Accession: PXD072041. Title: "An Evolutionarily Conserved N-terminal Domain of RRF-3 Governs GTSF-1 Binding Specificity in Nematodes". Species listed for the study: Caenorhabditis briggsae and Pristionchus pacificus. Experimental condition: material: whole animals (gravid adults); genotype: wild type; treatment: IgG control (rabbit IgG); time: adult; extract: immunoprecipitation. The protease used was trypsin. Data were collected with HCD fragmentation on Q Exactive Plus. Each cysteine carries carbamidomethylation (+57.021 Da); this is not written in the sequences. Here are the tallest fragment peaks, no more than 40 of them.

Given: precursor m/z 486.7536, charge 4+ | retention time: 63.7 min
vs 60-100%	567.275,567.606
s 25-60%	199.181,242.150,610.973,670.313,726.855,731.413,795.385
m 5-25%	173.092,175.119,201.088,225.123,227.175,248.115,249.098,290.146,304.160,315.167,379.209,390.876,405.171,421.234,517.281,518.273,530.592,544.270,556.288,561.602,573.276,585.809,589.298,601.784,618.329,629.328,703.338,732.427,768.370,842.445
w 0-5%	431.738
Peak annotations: {"y1": 175.119, "y4": 556.288, "y6": 768.370, "y8(2+)": 544.270, "y9(2+)": 601.784, "y10(2+)": 670.313, "y11(2+)": 726.855, "y12(2+)": 795.385, "y12(3+)": 530.592, "y13(3+)": 573.276, "y14(3+)": 610.973, "b2": 227.175, "a2": 199.181, "internal-IQH": 379.209}
Proposed peptide: LIQHIHDRYPDFSFR (confidence 99%)
Mods: none
Elemental formula: C90H130N26O23
Theoretical neutral mass: 1942.9802 Da
Error: +2.6 ppm
Bonds covered: 10 of 14
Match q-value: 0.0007
Protein: glutamine--fructose-6-phosphate transaminase (isomerizing) (WBGene00105940, A0A2A6CML9)
Position in protein: 154-168
Species: Pristionchus pacificus
Neutral mass: 1942.985 Da
Order not shown by the fragments: R8-Y9, P10-D11, F12-F14